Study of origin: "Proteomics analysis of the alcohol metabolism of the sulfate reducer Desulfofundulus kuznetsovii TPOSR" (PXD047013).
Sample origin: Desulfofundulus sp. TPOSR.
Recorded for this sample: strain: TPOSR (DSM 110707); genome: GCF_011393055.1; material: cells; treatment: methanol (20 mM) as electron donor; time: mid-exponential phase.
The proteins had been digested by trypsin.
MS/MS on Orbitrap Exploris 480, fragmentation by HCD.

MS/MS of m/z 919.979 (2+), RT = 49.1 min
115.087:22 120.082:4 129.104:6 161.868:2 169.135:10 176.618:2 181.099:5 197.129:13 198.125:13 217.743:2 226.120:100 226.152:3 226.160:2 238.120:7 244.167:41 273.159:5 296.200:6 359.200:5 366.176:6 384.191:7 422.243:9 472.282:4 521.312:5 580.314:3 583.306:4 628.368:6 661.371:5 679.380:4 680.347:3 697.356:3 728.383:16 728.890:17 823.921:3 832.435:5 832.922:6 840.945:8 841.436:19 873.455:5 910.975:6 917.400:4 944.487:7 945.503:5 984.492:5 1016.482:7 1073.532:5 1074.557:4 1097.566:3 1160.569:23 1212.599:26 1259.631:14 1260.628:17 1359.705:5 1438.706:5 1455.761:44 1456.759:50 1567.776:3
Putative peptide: GTPQPVVSEANMGVLDPK [0.99]
Share of listed intensity explained: 53%
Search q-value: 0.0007
Protein match: Carbon monoxide dehydrogenase (SAMN02745219_00981, A0A1M6DNC7)
Residues: 258-275
Annotation: 244.167 y2, 359.200 y3, 472.282 y4, 628.368 y6, 873.455 y8, 944.487 y9, 1073.532 y10, 1160.569 y11, 1259.631 y12, 1455.761 y14, 728.383 y14^2, 840.945 y16^2, 384.191 b4, 580.314 b6, 679.380 b7, 129.104 y1-H2O, 832.435 y16-NH3^2, 238.120 b3-H2O, 366.176 b4-H2O, 661.371 b7-H2O, 910.975 precursor-H2O^2, 296.200 PVV internal, 422.243 PQPV internal, 521.312 PQPVV internal, 728.890 y14^2 M+1, 1260.628 y12 M+1, 1456.759 y14 M+1